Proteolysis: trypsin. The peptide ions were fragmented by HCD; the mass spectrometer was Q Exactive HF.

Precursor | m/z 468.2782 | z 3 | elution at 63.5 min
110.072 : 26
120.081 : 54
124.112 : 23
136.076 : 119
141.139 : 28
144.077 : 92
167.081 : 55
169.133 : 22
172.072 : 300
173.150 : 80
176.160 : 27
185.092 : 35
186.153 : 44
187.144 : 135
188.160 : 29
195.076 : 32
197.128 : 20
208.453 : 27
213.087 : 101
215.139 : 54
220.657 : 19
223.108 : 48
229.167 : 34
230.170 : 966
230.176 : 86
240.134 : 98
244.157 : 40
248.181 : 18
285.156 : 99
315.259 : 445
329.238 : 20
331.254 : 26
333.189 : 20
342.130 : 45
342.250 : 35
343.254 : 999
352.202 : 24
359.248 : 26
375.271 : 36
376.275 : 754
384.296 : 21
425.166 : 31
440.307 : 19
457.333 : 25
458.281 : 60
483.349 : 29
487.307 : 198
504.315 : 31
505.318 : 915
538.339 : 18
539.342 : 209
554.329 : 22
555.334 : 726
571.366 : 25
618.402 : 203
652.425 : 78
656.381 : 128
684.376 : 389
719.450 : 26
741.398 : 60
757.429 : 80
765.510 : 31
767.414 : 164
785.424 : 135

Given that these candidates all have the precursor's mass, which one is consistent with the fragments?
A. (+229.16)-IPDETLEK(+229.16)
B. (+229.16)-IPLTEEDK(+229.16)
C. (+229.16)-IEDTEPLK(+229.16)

Candidate A: (+229.16)-IPDETLEK(+229.16). Looking at matched b and y ions, we get 9 for A, 3 for B and 2 for C.

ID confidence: 0.99
Explained peaks:
int PD-CO: 185.092
int TL-CO: 187.144
int TL-H2O: 197.128
int PD: 213.087
int TL: 215.139
intact tag: 230.170
y2-H2O 2+: 244.157
a1: 315.259
int PDE: 342.130
b1: 343.254
y1-NH3: 359.248
y1: 376.275
b2: 440.307
y2-H2O: 487.307
y2: 505.318
b3: 555.334
y3: 618.402
a4: 656.381
b4: 684.376
y4: 719.450
a5: 757.429
b5-H2O: 767.414
b5: 785.424